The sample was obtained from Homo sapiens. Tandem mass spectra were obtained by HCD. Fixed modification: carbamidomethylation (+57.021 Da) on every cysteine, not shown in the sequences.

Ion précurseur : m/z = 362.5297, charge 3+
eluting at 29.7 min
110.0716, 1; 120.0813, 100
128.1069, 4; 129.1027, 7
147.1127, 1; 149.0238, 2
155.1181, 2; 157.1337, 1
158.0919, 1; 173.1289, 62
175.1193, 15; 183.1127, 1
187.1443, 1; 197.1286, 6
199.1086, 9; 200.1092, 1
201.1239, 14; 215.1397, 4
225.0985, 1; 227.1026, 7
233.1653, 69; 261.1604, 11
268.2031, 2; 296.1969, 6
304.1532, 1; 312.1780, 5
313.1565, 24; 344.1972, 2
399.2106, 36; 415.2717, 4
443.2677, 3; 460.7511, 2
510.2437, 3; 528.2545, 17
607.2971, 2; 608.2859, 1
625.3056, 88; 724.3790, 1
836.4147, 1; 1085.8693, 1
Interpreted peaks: 175.1193 y1 +R; 312.1780 y2 +H; 399.2106 y3 +S; 200.1092 y3²⁺; 528.2545 y4 +E; 625.3056 y5 +P; 313.1565 y5²⁺; 724.3790 y6 +V; 261.1604 b2 +FL; 158.0919 y1-NH3; 510.2437 y4-H2O; 607.2971 y5-H2O; 608.2859 y5-NH3; 304.1532 y5-H2O²⁺; 460.7511 y8-H2O²⁺; 344.1972 b3-H2O; 443.2677 b4-H2O; 233.1653 a2; 173.1289 internal TV-CO; 183.1127 internal TV-H2O; 187.1443 internal LT-CO; 197.1286 internal VP; 199.1086 internal PE-CO; 201.1239 internal TV; 215.1397 internal LT; 225.0985 internal SH; 227.1026 internal PE; 110.0716 immonium H; 120.0813 immonium F
First choice: FLTVPESHR - very strong, 99%
Modifications: none
Formula: C49H76N14O14
Calculated mass: 1084.5665 Da
Intensity explained: 94%
Protein match: Cerebellar degeneration-related protein 2 (CDR2, Q01850)
Location: 295-303
Protein's organism: Homo sapiens
Observed mass: 1084.567 Da
Residues whose order the peaks leave open: F1-L2